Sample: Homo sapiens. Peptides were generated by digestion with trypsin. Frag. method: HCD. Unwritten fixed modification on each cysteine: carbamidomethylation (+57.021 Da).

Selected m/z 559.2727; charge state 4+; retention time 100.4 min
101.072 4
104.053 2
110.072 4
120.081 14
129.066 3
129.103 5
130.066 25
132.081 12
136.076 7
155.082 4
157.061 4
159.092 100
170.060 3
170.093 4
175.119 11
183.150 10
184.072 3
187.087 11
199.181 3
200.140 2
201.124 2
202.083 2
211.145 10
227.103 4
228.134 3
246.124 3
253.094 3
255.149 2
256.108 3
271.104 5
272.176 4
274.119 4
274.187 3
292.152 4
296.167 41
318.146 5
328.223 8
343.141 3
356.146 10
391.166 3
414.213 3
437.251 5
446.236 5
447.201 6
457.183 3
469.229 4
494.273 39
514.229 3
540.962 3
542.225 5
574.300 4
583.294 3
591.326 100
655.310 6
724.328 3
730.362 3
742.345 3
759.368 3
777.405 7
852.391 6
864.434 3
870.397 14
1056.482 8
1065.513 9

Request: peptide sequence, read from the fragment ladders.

The neutral mass of the precursor (m/z 559.2727, 4+) is 2233.062 Da.

From a start of water plus a proton (19.018), the y ions read from the C-terminal end:
y1 175.119: +156.101 = R
y2 274.187: +99.068 = V
y3 437.251: +163.064 = Y
y4 494.273: +57.022 = G
y5 591.326: +97.053 = P
y6 777.405: +186.079 = W
y7 864.434: +87.029 = S
y? 1065.513: +201.079 = a gap that may be N + S (this step gives no order)
From the final y ion to the full peptide (MH+): 1168.56 = an unresolved gap

b series | from N-terminus | start H+ (1.007):
b2 211.145: +210.138 = a gap that may be L/I + P (this step gives no order)
b4 469.229: +258.084 = tentatively E + E
b5 655.310: +186.081 = W
b6 742.345: +87.035 = S
b7 870.397: +128.052 = Q
b8 1056.482: +186.085 = W

From b 1056.482, y 1065.513 and the neutral mass: 113.08 = L/I

What the steps support is [210.138][258.084]WSQWL[201.079]SWPGYVR; they leave the rest open. Leu and Ile weigh the same, so both are written L.

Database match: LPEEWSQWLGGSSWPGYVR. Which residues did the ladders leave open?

LP accounts for the 210.138 gap (calc. 210.137).
EE accounts for the 258.084 gap (calc. 258.085).
GGS accounts for the 201.079 gap (calc. 201.075).
Peptide mass: 2233.059 Da (calculated).

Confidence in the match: confident, 99%
Interpreted peaks: 175.119 is y1, 274.187 is y2, 437.251 is y3, 494.273 is y4, 591.326 is y5, 296.167 is y5^2+, 777.405 is y6, 864.434 is y7, 1065.513 is y10, 211.145 is b2, 469.229 is b4, 655.310 is b5, 742.345 is b6, 870.397 is b7, 1056.482 is b8, 574.300 is y5-NH3, 724.328 is b6-H2O, 852.391 is b7-H2O, 183.150 is a2, 155.082 is internal-PG, 184.072 is internal-GGS-H2O, 202.083 is internal-GGS, 227.103 is internal-PE, 228.134 is internal-LGG, 246.124 is internal-WS-CO, 256.108 is internal-WS-H2O, 274.119 is internal-WS, 318.146 is internal-PGY, 356.146 is internal-PEE, 414.213 is internal-WLGG, 542.225 is internal-PEEW, 101.072 is Q immonium, 136.076 is Y immonium, 159.092 is W immonium